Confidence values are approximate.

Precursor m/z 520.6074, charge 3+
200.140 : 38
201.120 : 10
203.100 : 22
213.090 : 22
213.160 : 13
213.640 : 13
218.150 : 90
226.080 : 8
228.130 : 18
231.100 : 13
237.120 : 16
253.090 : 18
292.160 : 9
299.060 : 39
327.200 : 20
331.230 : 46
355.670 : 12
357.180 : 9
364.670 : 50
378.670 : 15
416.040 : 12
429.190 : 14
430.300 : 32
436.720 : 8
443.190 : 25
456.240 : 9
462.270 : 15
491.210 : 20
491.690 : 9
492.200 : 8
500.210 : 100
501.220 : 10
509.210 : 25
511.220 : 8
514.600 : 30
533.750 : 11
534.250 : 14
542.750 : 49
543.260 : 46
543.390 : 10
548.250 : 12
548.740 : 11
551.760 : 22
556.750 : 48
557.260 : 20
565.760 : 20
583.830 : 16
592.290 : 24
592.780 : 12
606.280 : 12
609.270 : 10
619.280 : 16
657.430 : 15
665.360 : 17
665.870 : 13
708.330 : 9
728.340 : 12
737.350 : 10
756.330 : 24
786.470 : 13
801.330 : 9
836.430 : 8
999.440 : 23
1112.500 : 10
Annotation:
| m/z | ion |
|---|---|
| 218.150 | y2 |
| 331.230 | y3 |
| 430.300 | y4 |
| 543.390 | y5 |
| 657.430 | y6 |
| 786.470 | y7 |
| 462.270 | y8^2 |
| 583.830 | y10^2 |
| 665.360 | y11^2 |
| 231.100 | b2 |
| 509.210 | b8^2 |
| 565.760 | b9^2 |
| 200.140 | y2-H2O |
| 201.120 | y2-NH3 |
| 213.090 | b2-H2O |
| 619.280 | b5-H2O |
| 756.330 | b6-H2O |
| 378.670 | b6-H2O^2 |
| 443.190 | b7-H2O^2 |
| 500.210 | b8-H2O^2 |
| 1112.500 | b9-H2O |
| 556.750 | b9-H2O^2 |
| 606.280 | b10-H2O^2 |
| 203.100 | a2 |
| 514.600 | p-H2O^3 |
| 213.160 | internal IV |
| 327.200 | internal NIV |
| 357.180 | internal ENI |
Best match: ETYKDHENIVIAK, 99%
Modified residues: none
Calculated monoisotopic mass: 1558.7991 Da
Precursor error: +0.8 ppm
Intensity explained: 55%
Bond coverage: 9 of 12
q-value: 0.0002
From protein: Protein disulfide-isomerase (P4hb, P04785)
Residues: 414-426
Termini: one end was not made by the enzyme
Residues the ladder does not order: E1-T2, K4-D5, A12-K13

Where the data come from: Species sampled: Rattus norvegicus. Protein cleavage by trypsin. Analysis was carried out on Q Exactive HF-X.